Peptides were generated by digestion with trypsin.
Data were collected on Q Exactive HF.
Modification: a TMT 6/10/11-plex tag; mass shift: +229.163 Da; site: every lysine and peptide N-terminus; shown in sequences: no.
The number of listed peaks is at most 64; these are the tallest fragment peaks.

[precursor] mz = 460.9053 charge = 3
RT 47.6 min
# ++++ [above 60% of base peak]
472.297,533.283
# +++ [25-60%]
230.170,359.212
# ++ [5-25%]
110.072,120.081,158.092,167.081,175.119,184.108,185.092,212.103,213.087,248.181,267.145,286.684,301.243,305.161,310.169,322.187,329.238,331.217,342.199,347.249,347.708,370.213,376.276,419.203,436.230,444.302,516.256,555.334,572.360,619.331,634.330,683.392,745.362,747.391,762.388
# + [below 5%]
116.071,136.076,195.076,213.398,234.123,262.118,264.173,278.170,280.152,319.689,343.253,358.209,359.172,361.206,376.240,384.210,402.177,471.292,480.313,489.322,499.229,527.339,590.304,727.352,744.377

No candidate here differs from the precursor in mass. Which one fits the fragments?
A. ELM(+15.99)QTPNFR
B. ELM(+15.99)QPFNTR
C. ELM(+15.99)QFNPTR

Option: A; peptide: ELM(+15.99)QTPNFR. Matches (b and y ions) = 11 for A, 7 for B and 7 for C.

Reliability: firm, 99%
Identified fragments: y1 = 175.119, y2 = 322.187, y3 = 436.230, y4 = 533.283, y4^2 = 267.145, y5 = 634.330, y6 = 762.388, b1 = 359.212, b2 = 472.297, b3 = 619.331, b4 = 747.391, y1-17 = 158.092, y2-17 = 305.161, y3-17 = 419.203, y4-17 = 516.256, y6-18 = 744.377, y6-17 = 745.362, b3-64 = 555.334, b4-64 = 683.392, a1 = 331.217, a2 = 444.302, internal-PN-28 = 184.108, internal-PN = 212.103, internal-NF-28 = 234.123, internal-NF = 262.118, internal-PNF = 359.172, immonium F = 120.081, intact tag = 230.170